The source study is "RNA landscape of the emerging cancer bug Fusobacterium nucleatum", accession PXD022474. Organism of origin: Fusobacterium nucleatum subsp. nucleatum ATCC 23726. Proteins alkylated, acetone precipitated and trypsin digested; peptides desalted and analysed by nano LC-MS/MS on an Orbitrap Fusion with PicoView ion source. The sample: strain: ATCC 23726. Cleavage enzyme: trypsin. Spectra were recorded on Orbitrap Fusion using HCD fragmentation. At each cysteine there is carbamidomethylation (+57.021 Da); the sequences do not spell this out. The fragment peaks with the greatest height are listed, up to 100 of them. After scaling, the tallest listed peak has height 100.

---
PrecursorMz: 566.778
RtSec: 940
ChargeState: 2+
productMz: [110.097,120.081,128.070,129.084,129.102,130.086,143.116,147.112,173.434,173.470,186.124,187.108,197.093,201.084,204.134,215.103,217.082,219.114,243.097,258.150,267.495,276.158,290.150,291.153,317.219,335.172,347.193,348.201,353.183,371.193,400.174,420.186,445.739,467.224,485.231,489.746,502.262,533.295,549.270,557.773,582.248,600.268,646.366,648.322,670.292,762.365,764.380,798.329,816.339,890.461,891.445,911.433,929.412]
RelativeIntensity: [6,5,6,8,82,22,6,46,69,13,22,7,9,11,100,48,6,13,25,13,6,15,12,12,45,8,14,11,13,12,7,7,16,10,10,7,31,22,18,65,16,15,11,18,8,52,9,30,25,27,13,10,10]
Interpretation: (+26.02)-ESKNDSELGK
Probability correct: 80%
Runners-up: something else (confidence 20%)
Observed mass: 1131.541 Da
Peaks accounted for: 147.11: y1 +K; 204.13: y2 +G; 317.22: y3 +L; 533.30: y5 +SE; 648.32: y6 +D; 762.37: y7 +N; 890.46: y8 +K; 445.74: y8 2+; 243.10: b2 +(+26.02)-ES; 371.19: b3 +K; 485.23: b4 +N; 600.27: b5 +D; 816.34: b7 +SE; 929.41: b8 +L; 129.10: y1-H2O; 130.09: y1-NH3; 186.12: y2-H2O; 187.11: y2-NH3; 258.15: y5-H2O 2+; 353.18: b3-H2O; 467.22: b4-H2O; 582.25: b5-H2O; 798.33: b7-H2O; 128.07: a1; 215.10: a2; 557.77: p-H2O 2+; 217.08: int(SE)